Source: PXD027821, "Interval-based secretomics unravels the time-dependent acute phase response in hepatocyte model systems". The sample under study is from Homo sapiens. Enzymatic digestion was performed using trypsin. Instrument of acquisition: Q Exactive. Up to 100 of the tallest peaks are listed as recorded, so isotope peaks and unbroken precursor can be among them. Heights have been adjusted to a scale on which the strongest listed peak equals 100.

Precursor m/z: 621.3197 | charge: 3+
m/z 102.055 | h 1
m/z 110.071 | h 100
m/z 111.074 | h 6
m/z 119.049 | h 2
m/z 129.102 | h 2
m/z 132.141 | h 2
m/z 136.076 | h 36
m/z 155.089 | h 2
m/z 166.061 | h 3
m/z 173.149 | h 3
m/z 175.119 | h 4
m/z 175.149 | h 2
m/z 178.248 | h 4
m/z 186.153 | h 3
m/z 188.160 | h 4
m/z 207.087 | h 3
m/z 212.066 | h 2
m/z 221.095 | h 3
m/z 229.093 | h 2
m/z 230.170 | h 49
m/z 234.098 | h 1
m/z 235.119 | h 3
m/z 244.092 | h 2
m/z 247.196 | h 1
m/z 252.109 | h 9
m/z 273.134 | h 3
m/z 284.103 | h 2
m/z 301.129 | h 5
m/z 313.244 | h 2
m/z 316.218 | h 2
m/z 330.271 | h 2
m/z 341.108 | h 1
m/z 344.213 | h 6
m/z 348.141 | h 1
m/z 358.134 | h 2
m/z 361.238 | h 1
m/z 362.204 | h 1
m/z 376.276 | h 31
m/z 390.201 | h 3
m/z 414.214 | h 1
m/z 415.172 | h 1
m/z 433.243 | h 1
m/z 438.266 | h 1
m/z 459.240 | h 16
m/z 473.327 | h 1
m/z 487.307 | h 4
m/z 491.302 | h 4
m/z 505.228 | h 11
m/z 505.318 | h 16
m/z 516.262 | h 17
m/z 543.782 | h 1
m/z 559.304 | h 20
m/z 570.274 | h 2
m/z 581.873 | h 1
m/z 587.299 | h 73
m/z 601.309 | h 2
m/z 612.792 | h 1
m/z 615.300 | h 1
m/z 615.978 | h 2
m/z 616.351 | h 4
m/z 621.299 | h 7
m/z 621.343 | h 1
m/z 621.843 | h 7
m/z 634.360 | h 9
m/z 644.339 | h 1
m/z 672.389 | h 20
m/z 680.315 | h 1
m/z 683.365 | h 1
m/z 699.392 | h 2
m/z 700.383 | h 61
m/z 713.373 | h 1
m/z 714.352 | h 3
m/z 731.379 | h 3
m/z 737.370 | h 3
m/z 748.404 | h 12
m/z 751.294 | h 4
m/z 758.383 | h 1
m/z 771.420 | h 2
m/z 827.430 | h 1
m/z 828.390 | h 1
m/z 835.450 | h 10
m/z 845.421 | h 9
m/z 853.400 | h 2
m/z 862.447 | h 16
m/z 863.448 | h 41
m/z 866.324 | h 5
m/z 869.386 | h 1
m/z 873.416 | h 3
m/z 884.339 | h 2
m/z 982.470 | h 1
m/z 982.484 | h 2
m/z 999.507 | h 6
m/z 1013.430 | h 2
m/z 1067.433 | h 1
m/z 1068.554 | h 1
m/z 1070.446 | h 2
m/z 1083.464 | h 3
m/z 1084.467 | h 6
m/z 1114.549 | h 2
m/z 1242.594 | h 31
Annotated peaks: 102.055 (immonium E), 110.071 (immonium H), 111.074 (immonium H 13C), 136.076 (immonium Y), 229.093 (int(NN)), 230.170 (whole tag), 244.092 (int(NE)), 252.109 (int(HN)), 273.134 (int(YH-CO)), 301.129 (int(YH)), 316.218 (a1), 344.213 (b1), 358.134 (int(NNE)), 376.276 (y1), 414.214 (int(LYH)), 415.172 (int(YHN)), 459.240 (b2), 487.307 (y2-H2O), 505.318 (y2), 516.262 (b3), 559.304 (a4), 570.274 (b4-NH3), 587.299 (b4), 616.351 (y3-H2O), 634.360 (y3), 672.389 (a5), 700.383 (b5), 731.379 (y4-NH3), 748.404 (y4), 835.450 (a6), 862.447 (y5), 863.448 (b6), 999.507 (y6), 1114.549 (b8)
Putative peptide: (+229.16)-NDGALYHNNEEK(+229.16)
Probability: 99%
PTMs: a TMT 6/10/11-plex tag on the N-terminus and a TMT 6/10/11-plex tag on K12
Monoisotopic mass: 1860.9372 Da
Mass error: +0.0 ppm
Bonds covered: 11 of 11